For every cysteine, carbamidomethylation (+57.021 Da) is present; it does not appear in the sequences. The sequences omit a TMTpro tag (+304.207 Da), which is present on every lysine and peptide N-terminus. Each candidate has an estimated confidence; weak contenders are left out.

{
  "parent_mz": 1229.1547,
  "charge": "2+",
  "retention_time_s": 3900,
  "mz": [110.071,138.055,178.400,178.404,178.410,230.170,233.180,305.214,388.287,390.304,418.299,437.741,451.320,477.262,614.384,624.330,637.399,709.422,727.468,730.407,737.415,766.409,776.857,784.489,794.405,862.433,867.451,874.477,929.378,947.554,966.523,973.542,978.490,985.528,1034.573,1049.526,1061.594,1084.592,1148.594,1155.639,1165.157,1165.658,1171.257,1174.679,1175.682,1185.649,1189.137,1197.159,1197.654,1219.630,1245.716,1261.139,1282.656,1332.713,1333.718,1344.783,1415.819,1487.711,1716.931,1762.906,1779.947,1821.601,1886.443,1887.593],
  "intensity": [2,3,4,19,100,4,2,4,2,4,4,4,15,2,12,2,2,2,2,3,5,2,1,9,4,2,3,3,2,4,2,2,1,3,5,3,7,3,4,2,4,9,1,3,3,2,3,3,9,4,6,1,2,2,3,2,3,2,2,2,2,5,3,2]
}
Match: LM[Oxidation]NDM[Oxidation]TAVALNYGIYK
Posterior probability: 0.99
Modifications: oxidation on M2 and oxidation on M5; Theoretical neutral mass: 2456.2941 Da; Precursor error: +0.3 ppm; Explained intensity: 32%; Cleavages seen: 12 of 15; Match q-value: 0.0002; Source protein: Heat shock protein 105 kDa (HSPH1, Q92598); Observed mass: 2456.295 Da; Residues the ladder does not order: M2-D4, M5-T6
Peak identities:
tag ion 305.214
a1 390.304
b1 418.299
y1 451.320
y2 614.384
y3 727.468
b4-CH4SO 730.407
a4 766.409
y4 784.489
b4 794.405
y5 947.554
b6-CH4SO 978.490
b7-CH4SO 1049.526
y6 1061.594
b8-CH4SO 1148.594
y7 1174.679
y7 isotope 1175.682
prec-CH4SO++ 1197.159
b9-CH4SO 1219.630
y8 1245.716
b10-CH4SO 1332.713
b10-CH4SO isotope 1333.718
y9 1344.783
y10 1415.819

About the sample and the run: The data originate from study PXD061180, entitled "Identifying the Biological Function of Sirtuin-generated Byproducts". Species sampled: Homo sapiens. Conditions of this sample: strain: HCT116; material: cell lysate; extract: soluble fraction after 48-58 °C heat gradient; multiplexed treatments: water control, O-acetyl-ADP-ribose, ADP-ribose, nicotinamide, NAD, AMP (1 mM each). Proteolytic enzyme: trypsin. Peptides were fragmented with HCD and the spectra were recorded on Orbitrap Fusion Lumos.